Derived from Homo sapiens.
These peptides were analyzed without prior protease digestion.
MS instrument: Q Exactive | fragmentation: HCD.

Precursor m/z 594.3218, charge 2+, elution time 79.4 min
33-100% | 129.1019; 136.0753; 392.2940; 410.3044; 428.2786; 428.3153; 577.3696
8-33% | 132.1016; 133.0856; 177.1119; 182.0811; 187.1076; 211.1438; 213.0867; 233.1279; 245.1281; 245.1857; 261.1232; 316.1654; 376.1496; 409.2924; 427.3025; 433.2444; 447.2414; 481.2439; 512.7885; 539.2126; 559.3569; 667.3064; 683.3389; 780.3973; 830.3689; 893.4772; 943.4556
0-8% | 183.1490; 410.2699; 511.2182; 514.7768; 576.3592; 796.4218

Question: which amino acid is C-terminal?
Leucine or isoleucine (L/I).

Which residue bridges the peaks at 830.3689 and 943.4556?
The separation is 113.0867, consistent with leucine or isoleucine (L/I) at residue mass 113.0841.

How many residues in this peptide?
9 amino acid residues.

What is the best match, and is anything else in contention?
YPDYYKIIL
How sure: 0.99
Runners-up: none

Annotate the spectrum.
y1 132.1016 | imm. Y 136.0753 | a2 233.1279 | y2 245.1857 | b2 261.1232 | b3 376.1496 | a4 511.2182 | y8^2 512.7885 | b4 539.2126 | int(PDYYK) 667.3064 | b6 830.3689 | b7 943.4556

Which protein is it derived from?
Protein polybromo-1 (PBRM1, Q86U86), residues 555 to 563.

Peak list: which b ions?
b2, b3, b4, b6 and b7.